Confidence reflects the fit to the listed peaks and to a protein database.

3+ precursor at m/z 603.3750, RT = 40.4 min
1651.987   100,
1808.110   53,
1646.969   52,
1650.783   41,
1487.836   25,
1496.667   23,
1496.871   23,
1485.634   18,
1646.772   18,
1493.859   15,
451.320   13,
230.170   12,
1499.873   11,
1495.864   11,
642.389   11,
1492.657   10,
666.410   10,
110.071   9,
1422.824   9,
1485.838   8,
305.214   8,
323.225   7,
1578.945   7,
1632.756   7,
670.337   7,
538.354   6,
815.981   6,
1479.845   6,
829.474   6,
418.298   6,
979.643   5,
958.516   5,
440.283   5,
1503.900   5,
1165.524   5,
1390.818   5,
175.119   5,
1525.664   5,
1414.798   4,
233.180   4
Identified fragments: y1 = 451.320, y3 = 666.410, y4 = 829.474, y5 = 958.516, y6 = 1390.818, b1 = 418.298, b3 = 979.643, parent = 1808.110, cleaved tag = 305.214
Ranking: {"[TMTpro]-LK[TMTpro]EYSQK[TMTpro]": "90%"}
Modifications: a TMTpro tag on the N-terminus, a TMTpro tag on K2 and a TMTpro tag on K7
Molecular formula: C64[13C]21H141N13[15N]6O22
Backbone bonds with an ion: 5 of 6
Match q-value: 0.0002
From protein: E3 ubiquitin-protein ligase UBR4 (Ubr4, Q2TL32)
Protein positions: 3497-3503
Species: Rattus norvegicus
Order not fixed by the main ion series: S5-Q6

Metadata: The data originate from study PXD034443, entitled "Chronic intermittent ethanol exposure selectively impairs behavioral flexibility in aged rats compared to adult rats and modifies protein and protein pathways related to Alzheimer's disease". Organism: Rattus norvegicus. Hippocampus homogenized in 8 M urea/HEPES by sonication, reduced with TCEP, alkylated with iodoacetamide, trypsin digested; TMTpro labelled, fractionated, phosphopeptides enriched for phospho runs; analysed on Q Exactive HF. Experimental condition: material: hippocampus; time: young adult (8 weeks old at start); tmt mix: ethanol gavage and water gavage rats; fraction: 16. The protease here was trypsin. Run on Q Exactive HF.